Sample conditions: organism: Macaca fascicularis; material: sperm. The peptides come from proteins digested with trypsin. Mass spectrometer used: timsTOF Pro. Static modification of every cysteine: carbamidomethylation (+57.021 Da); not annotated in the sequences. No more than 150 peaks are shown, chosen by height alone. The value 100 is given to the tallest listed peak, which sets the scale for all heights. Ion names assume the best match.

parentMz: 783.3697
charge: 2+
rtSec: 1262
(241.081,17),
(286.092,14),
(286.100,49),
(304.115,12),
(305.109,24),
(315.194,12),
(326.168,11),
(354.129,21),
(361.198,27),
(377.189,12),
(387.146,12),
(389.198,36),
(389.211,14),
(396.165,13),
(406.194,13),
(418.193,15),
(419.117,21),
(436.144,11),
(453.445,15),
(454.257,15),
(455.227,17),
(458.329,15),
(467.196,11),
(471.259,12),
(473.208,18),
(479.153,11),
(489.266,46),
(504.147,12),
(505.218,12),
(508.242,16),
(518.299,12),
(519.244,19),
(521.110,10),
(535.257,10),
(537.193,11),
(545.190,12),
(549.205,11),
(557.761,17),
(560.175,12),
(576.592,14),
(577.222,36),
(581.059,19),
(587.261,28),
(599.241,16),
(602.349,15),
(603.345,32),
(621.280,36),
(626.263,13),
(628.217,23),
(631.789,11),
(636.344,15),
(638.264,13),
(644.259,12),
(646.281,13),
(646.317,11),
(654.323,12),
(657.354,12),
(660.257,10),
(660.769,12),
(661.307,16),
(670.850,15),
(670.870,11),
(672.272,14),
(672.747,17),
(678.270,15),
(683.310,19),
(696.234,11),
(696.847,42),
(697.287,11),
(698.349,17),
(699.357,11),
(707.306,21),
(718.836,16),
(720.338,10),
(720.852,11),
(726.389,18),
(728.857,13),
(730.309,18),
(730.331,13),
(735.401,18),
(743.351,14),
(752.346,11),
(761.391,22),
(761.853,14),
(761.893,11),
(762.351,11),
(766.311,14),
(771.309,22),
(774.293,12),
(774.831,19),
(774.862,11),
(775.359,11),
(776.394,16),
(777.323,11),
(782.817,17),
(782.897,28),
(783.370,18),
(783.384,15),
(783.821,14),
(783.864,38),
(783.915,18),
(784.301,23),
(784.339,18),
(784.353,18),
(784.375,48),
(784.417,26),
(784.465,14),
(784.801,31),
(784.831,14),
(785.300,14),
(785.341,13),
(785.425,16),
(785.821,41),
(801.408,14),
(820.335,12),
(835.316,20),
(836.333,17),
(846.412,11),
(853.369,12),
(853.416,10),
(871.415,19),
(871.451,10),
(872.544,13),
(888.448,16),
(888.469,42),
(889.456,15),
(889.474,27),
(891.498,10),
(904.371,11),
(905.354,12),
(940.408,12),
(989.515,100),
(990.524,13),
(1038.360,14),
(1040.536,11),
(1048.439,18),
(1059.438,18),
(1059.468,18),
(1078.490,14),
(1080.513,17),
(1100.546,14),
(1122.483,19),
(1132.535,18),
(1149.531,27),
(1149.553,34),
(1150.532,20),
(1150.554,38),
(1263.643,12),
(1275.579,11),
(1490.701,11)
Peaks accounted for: [(286.100, "b3-H2O"), (304.115, "b3"), (361.198, "y3"), (471.259, "y4-H2O"), (489.266, "y4"), (577.222, "b5"), (602.349, "y5"), (660.257, "b6-H2O"), (678.270, "b6"), (774.862, "precursor-NH3 2+"), (775.359, "precursor-NH3 2+ iso1"), (783.370, "precursor 2+"), (836.333, "b8"), (871.451, "y8-NH3"), (888.469, "y8"), (889.474, "y8 iso1"), (989.515, "y9"), (990.524, "y9 iso1"), (1059.468, "b10-H2O"), (1132.535, "y10-NH3"), (1149.553, "y10"), (1150.554, "y10 iso1")]
Top candidate: SSELCTGTQLQDVK - 0.99
Theoretical neutral mass: 1564.7403 Da
Error: -9.9 ppm
Matched intensity: 22%
Cleavages seen: 8 of 13
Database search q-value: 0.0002
Measured neutral mass: 1564.725 Da